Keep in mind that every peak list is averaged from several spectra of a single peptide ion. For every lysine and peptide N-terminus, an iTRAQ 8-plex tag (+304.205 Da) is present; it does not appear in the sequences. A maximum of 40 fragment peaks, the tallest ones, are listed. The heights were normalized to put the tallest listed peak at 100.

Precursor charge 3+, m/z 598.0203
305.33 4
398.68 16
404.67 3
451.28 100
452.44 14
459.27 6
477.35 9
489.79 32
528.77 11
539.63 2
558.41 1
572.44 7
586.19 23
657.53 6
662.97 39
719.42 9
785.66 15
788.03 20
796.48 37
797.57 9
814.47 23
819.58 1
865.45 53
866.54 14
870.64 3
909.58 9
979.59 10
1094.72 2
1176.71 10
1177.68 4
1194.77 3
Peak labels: y1 +K = 451.28, y4 +DTF = 814.47, b2 +AT = 477.35, b5 +LQF = 865.45, b6 2+ +L = 489.79, b8 +DT = 1194.77, y4-H2O = 796.48, y5-H2O = 909.58, y6-H2O 2+ = 528.77, b2-H2O = 459.27, b3-H2O = 572.44, b8-H2O = 1176.71, y1 13C = 452.44, y4-H2O 13C = 797.57, b5 13C = 866.54
Call: ATLQFLDTFK
How sure: 0.99
Alternatives: -
Modifications: only the fixed ones
Share of listed intensity explained: 68%
Bond coverage: 5 of 9
Protein: T-complex protein 1 subunit zeta 1 (CCT6A, Q9M888)
Residues whose order the peaks leave open: A1-T2, L3-F5, D7-T8

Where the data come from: Origin (species): Arabidopsis thaliana. Fragmentation: CID. The fragment scans are low resolution (about ±0.5 m/z).